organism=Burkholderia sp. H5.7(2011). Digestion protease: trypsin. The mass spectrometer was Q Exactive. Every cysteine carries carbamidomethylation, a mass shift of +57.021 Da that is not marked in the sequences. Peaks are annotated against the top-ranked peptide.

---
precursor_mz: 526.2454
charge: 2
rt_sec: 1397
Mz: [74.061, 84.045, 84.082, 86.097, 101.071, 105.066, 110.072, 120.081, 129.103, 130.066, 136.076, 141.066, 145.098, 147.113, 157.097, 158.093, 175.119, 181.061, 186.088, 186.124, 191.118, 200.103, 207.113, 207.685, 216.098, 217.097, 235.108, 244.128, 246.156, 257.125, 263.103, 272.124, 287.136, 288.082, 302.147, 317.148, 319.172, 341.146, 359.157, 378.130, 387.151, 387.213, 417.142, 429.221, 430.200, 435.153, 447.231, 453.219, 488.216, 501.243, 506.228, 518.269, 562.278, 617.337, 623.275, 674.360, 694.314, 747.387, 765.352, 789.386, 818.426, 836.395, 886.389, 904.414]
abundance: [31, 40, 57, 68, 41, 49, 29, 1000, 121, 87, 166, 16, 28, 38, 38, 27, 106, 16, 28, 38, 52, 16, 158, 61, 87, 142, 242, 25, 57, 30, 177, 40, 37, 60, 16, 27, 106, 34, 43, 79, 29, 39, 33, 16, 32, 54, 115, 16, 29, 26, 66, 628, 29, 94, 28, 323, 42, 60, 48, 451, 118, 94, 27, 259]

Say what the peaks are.
175.119 -> y1 +R; 319.172 -> y3 +GS; 447.231 -> y4 +Q; 518.269 -> y5 +A; 617.337 -> y6 +V; 674.360 -> y7 +G; 789.386 -> y8 +D; 904.414 -> y9 +D; 263.103 -> b2 +FD; 378.130 -> b3 +D; 435.153 -> b4 +G; 158.093 -> y1-NH3; 302.147 -> y3-NH3; 429.221 -> y4-H2O; 430.200 -> y4-NH3; 501.243 -> y5-NH3; 417.142 -> b4-H2O; 235.108 -> a2; 129.103 -> GV-CO internal; 157.097 -> GV internal; 186.088 -> QG internal; 200.103 -> AQ internal; 257.125 -> AQG internal; 272.124 -> DGV internal; 288.082 -> DDG internal; 387.151 -> DDGV internal; 84.045 -> imm(Q-NH3); 101.071 -> imm(Q); 120.081 -> imm(F)

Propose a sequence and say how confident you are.
- FDDGVAQGSR (firm)

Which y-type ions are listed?
y1, y3, y4, y5, y6, y7, y8 and y9.

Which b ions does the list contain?
b2, b3 and b4.

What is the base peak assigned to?
m/z 120.081 is identified as imm(F), representing the immonium ion of phenylalanine.